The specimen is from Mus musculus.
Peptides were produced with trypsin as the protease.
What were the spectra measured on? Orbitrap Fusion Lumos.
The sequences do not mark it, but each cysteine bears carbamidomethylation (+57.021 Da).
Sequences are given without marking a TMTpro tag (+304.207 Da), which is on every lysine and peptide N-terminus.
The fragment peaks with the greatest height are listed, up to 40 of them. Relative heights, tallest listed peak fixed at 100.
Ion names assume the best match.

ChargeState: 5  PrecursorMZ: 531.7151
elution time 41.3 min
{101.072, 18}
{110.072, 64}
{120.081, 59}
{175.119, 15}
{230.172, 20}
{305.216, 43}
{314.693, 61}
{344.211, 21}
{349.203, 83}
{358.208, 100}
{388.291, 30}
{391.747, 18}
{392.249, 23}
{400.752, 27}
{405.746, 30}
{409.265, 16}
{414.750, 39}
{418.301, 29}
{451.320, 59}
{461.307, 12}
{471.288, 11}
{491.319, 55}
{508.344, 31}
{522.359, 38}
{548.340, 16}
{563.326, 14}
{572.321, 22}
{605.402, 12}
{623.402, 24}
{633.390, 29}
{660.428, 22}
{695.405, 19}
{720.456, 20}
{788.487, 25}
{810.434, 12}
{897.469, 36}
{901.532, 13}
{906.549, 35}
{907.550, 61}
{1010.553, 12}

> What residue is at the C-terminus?
K, that is, lysine.

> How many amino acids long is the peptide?
16 residues long.

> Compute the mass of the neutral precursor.
Result 2653.539 Da; calc: (m/z − 1.00728) × 5.

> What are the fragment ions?
110.072 = immonium H, 120.081 = immonium F, 305.216 = intact tag, 314.693 = b3^2, 349.203 = b4-H2O^2, 358.208 = b4^2, 392.249 = b1, 400.752 = y5-NH3^2, 405.746 = b5-H2O^2, 409.265 = y5^2, 414.750 = b5^2, 451.320 = y1, 471.288 = b6^2, 491.319 = b2, 522.359 = y2, 548.340 = int. KD, 563.326 = b8-H2O^2, 572.321 = b8^2, 605.402 = y3-H2O, 623.402 = y3, 695.405 = int. DFK, 720.456 = y4, 810.434 = int. DFKD

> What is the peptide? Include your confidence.
SVHSLISDFKDPPTAK
Estimated confidence: very strong